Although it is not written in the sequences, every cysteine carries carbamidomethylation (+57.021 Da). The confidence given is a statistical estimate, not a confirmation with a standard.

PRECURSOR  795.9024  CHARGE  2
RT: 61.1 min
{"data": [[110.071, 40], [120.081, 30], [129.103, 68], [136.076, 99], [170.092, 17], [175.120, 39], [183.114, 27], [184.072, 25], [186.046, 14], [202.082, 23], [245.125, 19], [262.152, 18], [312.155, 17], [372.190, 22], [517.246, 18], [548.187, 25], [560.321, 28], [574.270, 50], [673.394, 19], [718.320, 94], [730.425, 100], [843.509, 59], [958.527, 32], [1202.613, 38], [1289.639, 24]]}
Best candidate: VTTSDEDIGINAISR (prob. 99%)
Modifications: none; Chemical formula: C65H111N19O27; Precursor error: +0.4 ppm; Matched intensity: 41%; Cleavages seen: 8 of 14; Source protein: Protocadherin Fat 4 (FAT4, Q6V0I7); Position in protein: 2794-2808; Measured neutral mass: 1589.790 Da; Residues whose order the peaks leave open: V1-T3, D5-E6, G9-I10, N11-I13
Assigned peaks: 730.425: y7, 843.509: y8, 175.120: y1, 1202.613: y11, 958.527: y9, 560.321: y5, 183.114: b2-H2O, 1289.639: y12, 245.125: y2-NH3, 262.152: y2

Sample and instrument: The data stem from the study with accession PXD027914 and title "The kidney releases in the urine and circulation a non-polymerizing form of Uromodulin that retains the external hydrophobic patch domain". The sample derives from Homo sapiens. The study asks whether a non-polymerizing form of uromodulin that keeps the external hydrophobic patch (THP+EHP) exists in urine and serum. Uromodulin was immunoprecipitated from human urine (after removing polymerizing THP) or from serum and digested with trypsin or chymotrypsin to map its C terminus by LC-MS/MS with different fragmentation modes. Recorded for this sample: material: urine; method: Orbitrap Exploris 480, FAIMS 3 compensation voltages, 180 min gradient. Proteins were cut into peptides with trypsin. Which fragmentation method? HCD.